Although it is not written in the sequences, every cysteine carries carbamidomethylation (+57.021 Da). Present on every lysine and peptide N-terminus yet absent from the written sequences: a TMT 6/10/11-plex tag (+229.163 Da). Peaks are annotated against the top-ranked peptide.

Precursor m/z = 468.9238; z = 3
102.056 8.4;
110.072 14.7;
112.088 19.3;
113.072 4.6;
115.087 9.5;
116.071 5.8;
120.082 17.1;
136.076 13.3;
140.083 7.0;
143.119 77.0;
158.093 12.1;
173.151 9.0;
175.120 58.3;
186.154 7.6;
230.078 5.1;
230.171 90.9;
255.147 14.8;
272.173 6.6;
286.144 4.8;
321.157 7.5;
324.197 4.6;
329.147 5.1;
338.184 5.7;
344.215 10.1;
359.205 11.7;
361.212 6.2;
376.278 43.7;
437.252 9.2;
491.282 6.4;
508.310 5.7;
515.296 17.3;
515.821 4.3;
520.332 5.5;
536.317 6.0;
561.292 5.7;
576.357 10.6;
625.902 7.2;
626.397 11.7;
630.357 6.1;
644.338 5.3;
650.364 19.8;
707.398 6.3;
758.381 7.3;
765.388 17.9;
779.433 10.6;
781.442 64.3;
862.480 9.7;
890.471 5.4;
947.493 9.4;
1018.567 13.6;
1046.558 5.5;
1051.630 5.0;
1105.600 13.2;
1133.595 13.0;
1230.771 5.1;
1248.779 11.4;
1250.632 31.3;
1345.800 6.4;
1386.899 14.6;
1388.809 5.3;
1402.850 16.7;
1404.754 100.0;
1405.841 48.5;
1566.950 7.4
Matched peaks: 175.12 is y1 | 272.17 is y2 | 359.21 is y3 | 515.30 is y5 | 644.34 is y6 | 758.38 is y7 | 344.22 is b1 | 491.28 is b2 | 324.20 is b3++ | 890.47 is b5 | 947.49 is b6 | 1046.56 is b7 | 1133.60 is b8 | 158.09 is y1-NH3 | 255.15 is y2-NH3 | 630.36 is b3-NH3 | 862.48 is a5 | 1018.57 is a7 | 1105.60 is a8 | 1404.75 is p | 102.06 is imm E | 112.09 is imm R-NH3 | 120.08 is imm F | 230.17 is intact tag
Proposed sequence: NFRNEGVSPR (high)
Modified residues: only the fixed ones
Precursor error: +1.6 ppm
Intensity explained: 45%
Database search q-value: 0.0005
Protein match: Lysine--tRNA ligase (lysS, Q0KCG3)

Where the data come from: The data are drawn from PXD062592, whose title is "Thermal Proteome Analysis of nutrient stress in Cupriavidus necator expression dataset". The specimen is from Cupriavidus necator H16. Sample details: strain: H16; material: cells. Proteolysis was carried out with trypsin. MS/MS acquired on Q Exactive. Fragment m/z values are singly charged equivalents where a charge could be assigned, and as recorded otherwise.